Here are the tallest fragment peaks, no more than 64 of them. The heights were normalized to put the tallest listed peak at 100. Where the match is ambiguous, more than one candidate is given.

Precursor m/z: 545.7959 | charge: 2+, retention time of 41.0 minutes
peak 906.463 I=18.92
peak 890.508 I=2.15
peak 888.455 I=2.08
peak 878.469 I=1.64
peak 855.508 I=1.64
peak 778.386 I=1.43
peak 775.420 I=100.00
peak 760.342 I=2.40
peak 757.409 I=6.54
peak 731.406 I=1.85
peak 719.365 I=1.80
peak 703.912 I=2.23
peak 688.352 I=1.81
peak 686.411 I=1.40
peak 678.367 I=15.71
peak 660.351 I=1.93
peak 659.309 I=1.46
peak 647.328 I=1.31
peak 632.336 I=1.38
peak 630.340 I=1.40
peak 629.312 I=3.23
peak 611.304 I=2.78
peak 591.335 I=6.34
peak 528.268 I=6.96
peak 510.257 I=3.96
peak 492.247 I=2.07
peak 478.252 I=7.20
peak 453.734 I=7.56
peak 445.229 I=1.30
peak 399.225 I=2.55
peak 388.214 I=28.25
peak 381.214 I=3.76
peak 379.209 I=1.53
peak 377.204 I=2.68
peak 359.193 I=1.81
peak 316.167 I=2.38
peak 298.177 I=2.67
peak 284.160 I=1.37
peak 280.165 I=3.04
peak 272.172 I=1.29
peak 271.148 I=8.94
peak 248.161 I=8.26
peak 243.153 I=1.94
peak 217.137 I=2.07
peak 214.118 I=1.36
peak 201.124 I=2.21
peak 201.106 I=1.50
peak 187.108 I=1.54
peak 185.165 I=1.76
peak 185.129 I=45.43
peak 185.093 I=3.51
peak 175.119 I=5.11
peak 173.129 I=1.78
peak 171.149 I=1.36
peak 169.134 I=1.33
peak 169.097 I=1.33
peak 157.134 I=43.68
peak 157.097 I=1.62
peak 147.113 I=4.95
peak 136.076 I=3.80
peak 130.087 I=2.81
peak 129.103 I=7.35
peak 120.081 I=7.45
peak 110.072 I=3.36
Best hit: ALMPSLTETK
Confidence: near certain, 99%
Elemental formula: C47H83N11O16S
Precursor mass error: +3.0 ppm
Backbone bonds with an ion: 8 of 9
From protein: Amyloid-beta precursor protein (APP, P05067)
Location: 592-601
Residues the ladder does not order: A1-L2
What each peak is:
  775.420 y_7
  185.129 b_2
  157.134 a_2
  388.214 y_7++
  906.463 y_8
  678.367 y_6
  248.161 y_2
  453.734 y_8++
  129.103 y_1-H2O
  478.252 y_4
  528.268 PSLTE internal
  757.409 y_7-H2O
  591.335 y_5
  147.113 y_1
  185.093 PS internal
  629.312 PSLTET internal
  280.165 PSL-H2O internal
  130.087 y_1-NH3
  377.204 y_3
  298.177 PSL internal
  399.225 PSLT internal
  316.167 b_3
  201.124 SL internal
  888.455 y_8-H2O
  660.351 y_6-H2O
  359.193 y_3-H2O
  173.129 SL-CO internal
  157.097 PS-CO internal
  379.209 y_7-H2O++
  445.229 LTET internal

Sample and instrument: Sample from Homo sapiens. Fragmentation method: HCD.